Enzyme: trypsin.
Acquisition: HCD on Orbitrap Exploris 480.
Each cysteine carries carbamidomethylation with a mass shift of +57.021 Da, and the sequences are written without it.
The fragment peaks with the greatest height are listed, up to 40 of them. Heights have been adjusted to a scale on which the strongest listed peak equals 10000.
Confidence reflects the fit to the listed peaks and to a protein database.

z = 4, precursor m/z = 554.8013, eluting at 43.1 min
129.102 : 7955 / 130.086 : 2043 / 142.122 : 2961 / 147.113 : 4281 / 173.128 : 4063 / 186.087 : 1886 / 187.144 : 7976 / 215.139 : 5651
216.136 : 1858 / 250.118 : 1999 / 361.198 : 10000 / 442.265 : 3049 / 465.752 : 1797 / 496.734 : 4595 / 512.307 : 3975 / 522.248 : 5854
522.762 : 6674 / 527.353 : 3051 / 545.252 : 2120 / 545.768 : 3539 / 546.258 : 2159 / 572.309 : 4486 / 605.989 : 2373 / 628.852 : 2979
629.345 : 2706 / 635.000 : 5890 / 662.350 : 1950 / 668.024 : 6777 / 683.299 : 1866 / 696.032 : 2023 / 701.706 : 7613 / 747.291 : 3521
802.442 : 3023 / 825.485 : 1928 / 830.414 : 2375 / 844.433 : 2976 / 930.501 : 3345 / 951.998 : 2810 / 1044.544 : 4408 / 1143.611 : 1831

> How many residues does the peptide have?
Number of residues: 21.

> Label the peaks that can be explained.
187.144 -> a2; 129.102 -> y1-H2O; 701.706 -> y20³⁺; 668.024 -> y19³⁺; 635.000 -> y18³⁺; 215.139 -> b2; 572.309 -> y11²⁺; 1044.544 -> y10; 147.113 -> y1; 512.307 -> b5-NH3; 930.501 -> y9; 802.442 -> y7; 628.852 -> y12²⁺; 844.433 -> y16²⁺; 951.998 -> y18²⁺; 605.989 -> y17³⁺; 130.086 -> y1-NH3; 186.087 -> internal-GAG; 216.136 -> internal-SK; 1143.611 -> y11; 465.752 -> y9²⁺

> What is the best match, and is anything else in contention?
ITVSKDNTTIVNGAGDKQNIK (prob. 0.99)

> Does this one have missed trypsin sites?
Uncut after K5 and K17; total 2.